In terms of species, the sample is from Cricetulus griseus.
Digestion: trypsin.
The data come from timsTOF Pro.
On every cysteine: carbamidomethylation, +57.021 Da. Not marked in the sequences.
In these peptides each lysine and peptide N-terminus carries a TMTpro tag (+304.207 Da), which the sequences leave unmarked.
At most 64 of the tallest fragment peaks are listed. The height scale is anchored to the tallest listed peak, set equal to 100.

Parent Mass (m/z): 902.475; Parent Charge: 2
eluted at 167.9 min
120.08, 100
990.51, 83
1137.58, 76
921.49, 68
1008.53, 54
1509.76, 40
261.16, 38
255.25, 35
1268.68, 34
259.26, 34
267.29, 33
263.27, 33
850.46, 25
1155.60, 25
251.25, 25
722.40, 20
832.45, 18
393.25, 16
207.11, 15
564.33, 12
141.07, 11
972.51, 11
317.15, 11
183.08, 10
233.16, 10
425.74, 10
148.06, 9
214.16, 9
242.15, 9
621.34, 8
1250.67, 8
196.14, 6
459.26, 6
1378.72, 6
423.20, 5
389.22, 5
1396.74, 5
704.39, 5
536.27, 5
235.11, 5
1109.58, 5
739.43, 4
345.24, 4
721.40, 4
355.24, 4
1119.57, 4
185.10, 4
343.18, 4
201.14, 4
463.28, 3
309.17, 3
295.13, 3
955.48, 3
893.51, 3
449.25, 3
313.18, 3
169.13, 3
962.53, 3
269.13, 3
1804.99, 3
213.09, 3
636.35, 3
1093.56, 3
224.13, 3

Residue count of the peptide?
The peptide is 14 residues long.

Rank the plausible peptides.
GTTGTQASFLQLFE
Confidence in the match: 99%

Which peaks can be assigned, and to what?
120.08 -> F immonium; 148.06 -> y_1; 233.16 -> int. FL-CO; 261.16 -> int. FL; 295.13 -> y_2; 389.22 -> int. FLQ; 463.28 -> b_2; 536.27 -> y_4; 564.33 -> b_3; 621.34 -> b_4; 704.39 -> b_5-H2O; 722.40 -> b_5; 832.45 -> b_6-H2O; 850.46 -> b_6; 893.51 -> a_7; 921.49 -> b_7; 990.51 -> b_8-H2O; 1008.53 -> b_8; 1137.58 -> b_9-H2O; 1155.60 -> b_9; 1250.67 -> b_10-H2O; 1268.68 -> b_10; 1378.72 -> b_11-H2O; 1396.74 -> b_11